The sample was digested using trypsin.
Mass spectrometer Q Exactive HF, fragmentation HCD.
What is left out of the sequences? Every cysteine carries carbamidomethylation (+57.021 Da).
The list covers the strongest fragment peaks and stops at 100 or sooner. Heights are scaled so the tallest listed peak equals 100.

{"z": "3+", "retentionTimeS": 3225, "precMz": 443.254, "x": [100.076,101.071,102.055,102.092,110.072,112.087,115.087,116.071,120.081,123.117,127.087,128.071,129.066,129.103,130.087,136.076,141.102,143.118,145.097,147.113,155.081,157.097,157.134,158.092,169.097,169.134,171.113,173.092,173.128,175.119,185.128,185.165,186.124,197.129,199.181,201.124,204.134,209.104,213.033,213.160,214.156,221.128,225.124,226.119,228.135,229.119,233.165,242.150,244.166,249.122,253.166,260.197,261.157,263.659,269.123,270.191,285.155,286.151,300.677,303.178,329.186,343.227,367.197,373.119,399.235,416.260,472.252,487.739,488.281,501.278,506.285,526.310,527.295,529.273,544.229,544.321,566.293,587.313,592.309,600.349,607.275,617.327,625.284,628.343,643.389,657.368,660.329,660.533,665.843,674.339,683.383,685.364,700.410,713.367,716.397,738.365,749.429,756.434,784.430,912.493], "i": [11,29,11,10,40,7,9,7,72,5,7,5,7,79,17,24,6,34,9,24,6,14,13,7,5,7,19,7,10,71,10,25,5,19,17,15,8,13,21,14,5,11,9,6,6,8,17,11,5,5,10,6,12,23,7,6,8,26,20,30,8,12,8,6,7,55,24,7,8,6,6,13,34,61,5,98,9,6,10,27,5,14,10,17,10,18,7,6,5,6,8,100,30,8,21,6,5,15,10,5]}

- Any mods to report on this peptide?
  The answer is no.

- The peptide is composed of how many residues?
  12 residues in total.

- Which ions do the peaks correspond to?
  {"b7": 685.36, "y4": 544.32, "y1": 175.12, "b5": 529.27, "y3": 416.26, "y4-NH3": 527.30, "y6": 700.41, "y2": 303.18, "immonium Q": 101.07, "a6": 600.35, "y2-NH3": 286.15, "b4": 472.25, "a7": 657.37, "b6": 628.34, "a8": 756.43, "y4-H2O": 526.31, "b2-NH3": 253.17, "b8": 784.43, "y5": 643.39, "internal GVQ": 285.16, "y6-NH3": 683.38, "y1-NH3": 158.09, "y3-NH3": 399.24, "b2-NH3^2": 127.09, "immonium R-NH3": 112.09, "b2": 270.19, "a5": 501.28, "b9": 912.49}

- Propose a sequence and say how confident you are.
  LRSDGVGVQLQR (99%)

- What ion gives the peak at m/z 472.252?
  m/z 472.252 is identified as b4, representing the first 4 residues (LRSD), charge 1+.